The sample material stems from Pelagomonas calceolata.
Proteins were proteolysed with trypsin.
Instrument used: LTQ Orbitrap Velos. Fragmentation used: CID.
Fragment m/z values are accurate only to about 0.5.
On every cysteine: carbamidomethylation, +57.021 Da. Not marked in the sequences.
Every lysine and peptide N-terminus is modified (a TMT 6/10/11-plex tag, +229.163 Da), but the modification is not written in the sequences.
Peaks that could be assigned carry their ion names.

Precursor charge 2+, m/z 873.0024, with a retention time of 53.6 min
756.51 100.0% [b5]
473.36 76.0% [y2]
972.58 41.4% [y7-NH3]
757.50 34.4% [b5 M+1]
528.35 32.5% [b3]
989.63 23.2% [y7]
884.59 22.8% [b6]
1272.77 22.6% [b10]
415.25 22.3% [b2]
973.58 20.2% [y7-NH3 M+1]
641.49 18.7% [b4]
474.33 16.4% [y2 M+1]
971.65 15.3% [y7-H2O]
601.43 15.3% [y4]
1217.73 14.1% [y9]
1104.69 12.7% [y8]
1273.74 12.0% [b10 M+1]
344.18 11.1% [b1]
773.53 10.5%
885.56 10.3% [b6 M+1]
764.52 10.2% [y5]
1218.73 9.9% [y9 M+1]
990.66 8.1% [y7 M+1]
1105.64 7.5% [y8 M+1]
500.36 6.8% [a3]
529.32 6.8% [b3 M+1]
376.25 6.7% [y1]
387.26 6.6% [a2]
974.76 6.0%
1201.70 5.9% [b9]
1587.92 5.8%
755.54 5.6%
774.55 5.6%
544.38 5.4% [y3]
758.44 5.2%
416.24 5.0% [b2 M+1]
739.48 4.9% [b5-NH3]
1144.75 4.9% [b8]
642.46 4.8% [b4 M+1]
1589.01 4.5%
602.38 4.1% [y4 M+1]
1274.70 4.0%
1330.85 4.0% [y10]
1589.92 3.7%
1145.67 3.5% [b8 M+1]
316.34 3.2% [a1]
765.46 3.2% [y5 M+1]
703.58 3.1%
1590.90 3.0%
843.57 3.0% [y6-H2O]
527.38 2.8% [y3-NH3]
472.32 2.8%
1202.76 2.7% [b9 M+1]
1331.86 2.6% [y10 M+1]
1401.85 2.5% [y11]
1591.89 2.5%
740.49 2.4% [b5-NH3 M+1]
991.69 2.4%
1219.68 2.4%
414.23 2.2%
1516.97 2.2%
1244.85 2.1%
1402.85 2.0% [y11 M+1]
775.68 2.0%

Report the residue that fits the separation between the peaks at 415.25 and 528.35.
Peak-to-peak difference 113.10; matches leucine or isoleucine (L/I), residue mass 113.08.

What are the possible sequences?
NAILDQPYGAPK
Est. probability: 99%

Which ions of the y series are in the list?
y1, y2, y3, y4, y5, y7, y8, y9, y10 and y11.